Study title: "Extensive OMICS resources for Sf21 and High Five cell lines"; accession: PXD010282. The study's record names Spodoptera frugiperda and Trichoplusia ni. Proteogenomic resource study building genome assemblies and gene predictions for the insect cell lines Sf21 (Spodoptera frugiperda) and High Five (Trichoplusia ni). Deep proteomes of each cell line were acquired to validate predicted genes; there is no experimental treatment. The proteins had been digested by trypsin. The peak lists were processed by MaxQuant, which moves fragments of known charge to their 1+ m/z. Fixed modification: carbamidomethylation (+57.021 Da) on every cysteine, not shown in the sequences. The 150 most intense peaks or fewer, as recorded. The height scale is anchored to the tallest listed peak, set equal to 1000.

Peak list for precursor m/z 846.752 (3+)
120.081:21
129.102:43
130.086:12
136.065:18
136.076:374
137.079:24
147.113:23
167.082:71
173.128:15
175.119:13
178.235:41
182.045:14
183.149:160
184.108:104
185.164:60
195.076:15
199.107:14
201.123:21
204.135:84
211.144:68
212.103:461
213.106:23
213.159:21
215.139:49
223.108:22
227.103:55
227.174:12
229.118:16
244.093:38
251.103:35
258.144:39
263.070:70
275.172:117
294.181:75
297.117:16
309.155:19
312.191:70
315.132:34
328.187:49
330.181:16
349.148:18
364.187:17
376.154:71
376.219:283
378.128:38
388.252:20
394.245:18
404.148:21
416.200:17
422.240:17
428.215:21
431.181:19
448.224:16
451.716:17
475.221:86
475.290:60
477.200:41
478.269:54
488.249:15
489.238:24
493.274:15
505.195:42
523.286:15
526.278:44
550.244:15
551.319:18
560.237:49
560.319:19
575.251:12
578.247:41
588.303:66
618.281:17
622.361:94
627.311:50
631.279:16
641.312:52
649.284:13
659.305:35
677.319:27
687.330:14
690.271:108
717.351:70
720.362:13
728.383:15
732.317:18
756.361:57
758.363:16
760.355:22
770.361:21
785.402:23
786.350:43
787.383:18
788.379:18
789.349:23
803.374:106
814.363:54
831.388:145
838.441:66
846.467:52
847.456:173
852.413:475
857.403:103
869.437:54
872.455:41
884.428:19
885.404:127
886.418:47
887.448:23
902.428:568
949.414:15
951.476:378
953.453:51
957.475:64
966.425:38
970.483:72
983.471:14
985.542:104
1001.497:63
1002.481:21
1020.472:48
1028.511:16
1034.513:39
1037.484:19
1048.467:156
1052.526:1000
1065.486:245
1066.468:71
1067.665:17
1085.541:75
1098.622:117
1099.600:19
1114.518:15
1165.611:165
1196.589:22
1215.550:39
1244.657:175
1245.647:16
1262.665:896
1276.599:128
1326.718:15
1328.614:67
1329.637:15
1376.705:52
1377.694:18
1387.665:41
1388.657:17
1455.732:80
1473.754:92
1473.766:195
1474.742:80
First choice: VLDM[+15.9949]IENAYPNPLTVDDFVTAGK
Reliability: firm, 99%
PTMs: oxidation on M4; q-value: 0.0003; Residues the ladder does not order: V1-L2
Ion assignments:
y1: 147.113
y2: 204.135
y3: 275.172
y4: 376.219
y5: 475.290
y6: 622.361
y8: 852.413
y9: 951.476
y10: 1052.526
y11: 1165.611
y12: 1262.665
y13: 1376.705
y14: 1473.754
b2: 213.159
b3: 328.187
b4: 475.221
b5: 588.303
b6: 717.351
b7: 831.388
b8: 902.428
b9: 1065.486
b11: 1276.599
y1-H2O: 129.102
y1-NH3: 130.086
y3-NH3: 258.144
y7-NH3: 720.362
y10-H2O: 1034.513
y12-H2O: 1244.657
y14-H2O: 1455.732
y14-H2O 2+: 728.383
b7-NH3: 814.363
b8-H2O: 884.428
b8-NH3: 885.404
b9-CH4SO: 1001.497
b9-NH3: 1048.467
a2: 185.164
int(TV-CO): 173.128
int(PL-CO): 183.149
int(PN-CO): 184.108
int(TV): 201.123
int(PL): 211.144
int(PN): 212.103
int(LT): 215.139
int(LD): 229.118
int(EN): 244.093
int(DM[+15.9949]): 263.070
int(PLT-H2O): 294.181
int(ENA-H2O): 297.117
int(PNP): 309.155
int(PLT): 312.191
int(ENA): 315.132
int(NAY): 349.148
int(LDM[+15.9949]): 376.154
int(DDF): 378.128
int(PNPL): 422.240
int(IENA): 428.215
int(TVDD): 431.181
int(VDDF): 477.200
int(LDM[+15.9949]I): 489.238
int(DM[+15.9949]IE): 505.195
int(PNPLT): 523.286
int(PLTVDD): 641.312
F immonium: 120.081
Y immonium: 136.076
Y immonium M+1: 137.079
int(PN) M+1: 213.106